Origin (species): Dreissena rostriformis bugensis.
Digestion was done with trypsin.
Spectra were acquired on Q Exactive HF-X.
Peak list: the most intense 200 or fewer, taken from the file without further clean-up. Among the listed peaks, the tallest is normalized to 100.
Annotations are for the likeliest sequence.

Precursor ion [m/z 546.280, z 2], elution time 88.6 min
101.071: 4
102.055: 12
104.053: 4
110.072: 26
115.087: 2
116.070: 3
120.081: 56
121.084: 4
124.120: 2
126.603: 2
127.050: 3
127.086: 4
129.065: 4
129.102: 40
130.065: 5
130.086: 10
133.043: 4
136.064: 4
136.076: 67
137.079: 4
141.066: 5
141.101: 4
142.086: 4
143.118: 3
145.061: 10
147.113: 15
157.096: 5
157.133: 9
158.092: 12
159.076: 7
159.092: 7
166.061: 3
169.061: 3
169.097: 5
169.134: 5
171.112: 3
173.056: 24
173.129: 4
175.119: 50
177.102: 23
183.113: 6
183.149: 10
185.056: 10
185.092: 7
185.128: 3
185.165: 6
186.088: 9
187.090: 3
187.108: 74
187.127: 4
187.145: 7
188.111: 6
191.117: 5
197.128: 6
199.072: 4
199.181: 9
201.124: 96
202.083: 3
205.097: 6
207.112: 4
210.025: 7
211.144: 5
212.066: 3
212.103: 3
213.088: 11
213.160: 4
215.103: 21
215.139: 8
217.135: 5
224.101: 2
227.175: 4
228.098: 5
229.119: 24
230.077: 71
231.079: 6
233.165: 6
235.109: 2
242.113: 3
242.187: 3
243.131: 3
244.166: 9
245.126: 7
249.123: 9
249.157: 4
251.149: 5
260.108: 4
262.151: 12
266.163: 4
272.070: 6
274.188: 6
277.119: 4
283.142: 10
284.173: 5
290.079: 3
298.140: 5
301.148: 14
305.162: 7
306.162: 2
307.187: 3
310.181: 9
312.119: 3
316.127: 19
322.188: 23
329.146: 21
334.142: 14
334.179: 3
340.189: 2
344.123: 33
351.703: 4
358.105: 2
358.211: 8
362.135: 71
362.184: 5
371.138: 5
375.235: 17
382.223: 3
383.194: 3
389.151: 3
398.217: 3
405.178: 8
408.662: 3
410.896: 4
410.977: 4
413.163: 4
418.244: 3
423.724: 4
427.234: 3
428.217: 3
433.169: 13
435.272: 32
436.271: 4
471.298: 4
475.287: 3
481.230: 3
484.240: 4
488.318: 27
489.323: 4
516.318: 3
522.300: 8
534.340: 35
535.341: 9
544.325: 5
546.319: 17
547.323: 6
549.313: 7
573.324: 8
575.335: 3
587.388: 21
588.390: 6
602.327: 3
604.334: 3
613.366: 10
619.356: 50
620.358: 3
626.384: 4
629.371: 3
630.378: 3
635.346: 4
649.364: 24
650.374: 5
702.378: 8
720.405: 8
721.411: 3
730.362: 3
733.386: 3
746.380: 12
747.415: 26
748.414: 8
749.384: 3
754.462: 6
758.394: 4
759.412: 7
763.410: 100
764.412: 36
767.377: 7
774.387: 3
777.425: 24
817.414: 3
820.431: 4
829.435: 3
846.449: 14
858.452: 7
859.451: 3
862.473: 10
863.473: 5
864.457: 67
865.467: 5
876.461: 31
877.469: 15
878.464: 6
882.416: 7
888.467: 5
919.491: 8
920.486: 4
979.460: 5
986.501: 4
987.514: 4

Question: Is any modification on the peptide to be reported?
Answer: None to report.

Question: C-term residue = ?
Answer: R, that is, arginine.

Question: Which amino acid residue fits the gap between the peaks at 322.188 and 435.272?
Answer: The step is 113.084; leucine or isoleucine (L/I) has residue mass 113.084 and matches it.

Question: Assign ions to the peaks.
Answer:
120.08 → Imm-F
121.08 → Imm-F+i
145.06 → a(2)
158.09 → y(1)-NH3
173.06 → b(2)
175.12 → y(1)
202.08 → a(3)
212.07 → b(3)-H2O
230.08 → b(3)
231.08 → b(3)+i
301.15 → a(4)
305.16 → y(2)-NH3
322.19 → y(2)
329.15 → b(4)
418.24 → y(3)-NH3
428.22 → internal VNDV
435.27 → y(3)
436.27 → y(3)+i
534.34 → y(4)
535.34 → y(4)+i
649.36 → y(5)
746.38 → y(6)-NH3
763.41 → y(6)
764.41 → y(6)+i
862.47 → y(7)
863.47 → y(7)+i

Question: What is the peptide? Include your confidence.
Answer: DGGVNDVIFR [99%]

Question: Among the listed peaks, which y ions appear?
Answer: y1, y2, y3, y4, y5, y6 and y7.

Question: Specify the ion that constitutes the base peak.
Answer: The peak at m/z 763.410 is assigned to y(6), which represents the last 6 residues (NDVIFR), charge 1+.

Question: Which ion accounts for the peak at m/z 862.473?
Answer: The signal at m/z 862.473 is annotated y(7): the last 7 residues (VNDVIFR), charge 1+.